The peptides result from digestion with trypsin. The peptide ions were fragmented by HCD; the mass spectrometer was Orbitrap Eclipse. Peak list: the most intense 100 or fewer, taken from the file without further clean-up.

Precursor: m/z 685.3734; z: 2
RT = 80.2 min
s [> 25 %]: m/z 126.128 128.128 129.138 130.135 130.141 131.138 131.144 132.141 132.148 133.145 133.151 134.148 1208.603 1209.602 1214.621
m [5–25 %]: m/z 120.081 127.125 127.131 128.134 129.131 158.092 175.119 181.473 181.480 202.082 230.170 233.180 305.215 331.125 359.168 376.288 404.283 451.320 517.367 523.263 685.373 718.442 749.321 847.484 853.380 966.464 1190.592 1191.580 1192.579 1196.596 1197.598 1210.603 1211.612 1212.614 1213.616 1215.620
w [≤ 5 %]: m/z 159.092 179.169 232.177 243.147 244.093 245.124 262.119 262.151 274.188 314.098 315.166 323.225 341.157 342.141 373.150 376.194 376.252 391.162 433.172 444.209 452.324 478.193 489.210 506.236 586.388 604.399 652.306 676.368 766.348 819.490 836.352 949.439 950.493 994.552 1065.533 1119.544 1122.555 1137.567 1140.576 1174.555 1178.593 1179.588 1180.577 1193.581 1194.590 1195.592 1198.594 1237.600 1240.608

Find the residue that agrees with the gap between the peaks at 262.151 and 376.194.
Observed difference: 114.043. Matching residue: asparagine (N). Residue mass: 114.043.

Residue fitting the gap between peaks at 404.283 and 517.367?
Gap: 113.084 | Match: leucine or isoleucine (L/I) | Residue mass: 113.084

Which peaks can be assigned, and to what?
y1 +R (175.119) | y2 +S (262.151) | y3 +N (376.194) | y4 +F (523.263) | y5 +E (652.306) | y6 +N (766.348) | y7 +S (853.380) | y8 +I (966.464) | b1 +(+304.21)-V (404.283) | b2 +I (517.367) | b3 +S (604.399) | b4 +N (718.442) | b5 +E (847.484) | b6 +F (994.552) | y1-NH3 (158.092) | y2-NH3 (245.124) | y3-NH3 (359.168) | y4-NH3 (506.236) | y6-NH3 (749.321) | y7-NH3 (836.352) | y8-NH3 (949.439) | b3-H2O (586.388) | b8-NH3 (1178.593) | a1 (376.288) | a5 (819.490) | precursor-H2O 2+ (676.368) | precursor 2+ (685.373) | internal ISN (315.166) | internal SNE (331.125) | internal NEF-H2O (373.150) | internal NEF (391.162) | internal ISNE (444.209) | internal SNEF (478.193) | imm(F) (120.081) | whole tag (305.215) | tag reporter (126.128) | tag reporter (127.125) | tag reporter (127.131) | tag reporter (128.128) | tag reporter (128.134) | tag reporter (129.131) | tag reporter (129.138) | tag reporter (130.135) | tag reporter (130.141) | tag reporter (131.138) | tag reporter (131.144) | tag reporter (132.141) | tag reporter (132.148) | tag reporter (133.145) | tag reporter (133.151) | tag reporter (134.148) | b8-NH3 isotope (1179.588)

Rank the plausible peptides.
(+304.21)-VISNEFNSR
Match probability: 99%

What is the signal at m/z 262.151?
The m/z 262.151 peak is y2, meaning the last 2 residues (SR), charge 1+.

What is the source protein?
Ubiquitin-protein ligase E3A (UBE3A, Q05086, Homo sapiens), residues 351 to 359; the same sequence is also encoded elsewhere (other genes: 1).

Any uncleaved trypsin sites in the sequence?
The peptide contains none.

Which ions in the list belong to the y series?
y1, y2, y3, y4, y5, y6, y7 and y8.